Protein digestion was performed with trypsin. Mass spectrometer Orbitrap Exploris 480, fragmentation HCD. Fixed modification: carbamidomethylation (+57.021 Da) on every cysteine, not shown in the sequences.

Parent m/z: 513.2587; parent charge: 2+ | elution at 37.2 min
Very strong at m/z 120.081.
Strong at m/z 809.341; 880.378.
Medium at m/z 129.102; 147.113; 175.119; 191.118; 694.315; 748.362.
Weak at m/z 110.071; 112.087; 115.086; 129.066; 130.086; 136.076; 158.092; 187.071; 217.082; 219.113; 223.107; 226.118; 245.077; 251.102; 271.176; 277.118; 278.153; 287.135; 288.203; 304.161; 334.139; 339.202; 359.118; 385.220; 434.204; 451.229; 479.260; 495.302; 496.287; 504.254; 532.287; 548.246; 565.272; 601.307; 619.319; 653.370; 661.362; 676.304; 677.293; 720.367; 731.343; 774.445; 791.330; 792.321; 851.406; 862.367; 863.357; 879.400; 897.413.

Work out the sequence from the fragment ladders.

In neutral form, the 2+ precursor at m/z 513.2587 has a mass of 1024.503 Da.

b-ion series, N-terminus onward, starting at 1.007 (a proton):
b ion 385.220: +384.213 = a stretch of undetermined residues
b ion 532.287: +147.067 = F
b ion 619.319: +87.032 = S
b ion 748.362: +129.043 = E
b ion 879.400: +131.038 = M
MH+ less water exceeds the last b ion by 128.10, corresponding to K

Together the steps give {384.213}FSEMK, with each open stretch written as its mass.

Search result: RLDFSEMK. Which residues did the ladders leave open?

- RLD: calculated 384.212, observed 384.213
Its calculated mass is 1024.501 Da, and the precursor gives 1024.503.

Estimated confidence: 98%
Explained peaks: 112.087 immonium R-NH3; 120.081 immonium F; 129.102 y1-H2O; 130.086 y1-NH3; 147.113 y1; 278.153 y2; 385.220 b3; 504.254 precursor-H2O(2+); 532.287 b4; 601.307 b5-H2O; 619.319 b5; 720.367 a6; 748.362 b6; 851.406 a7; 879.400 b7
Likely co-fragmented peptide: FADENFER (2+), giving 175.119 y1; 219.113 b2; 304.161 y2; 334.139 b3; 451.229 y3; 565.272 y4; 694.315 y5; 809.341 y6; 880.378 y7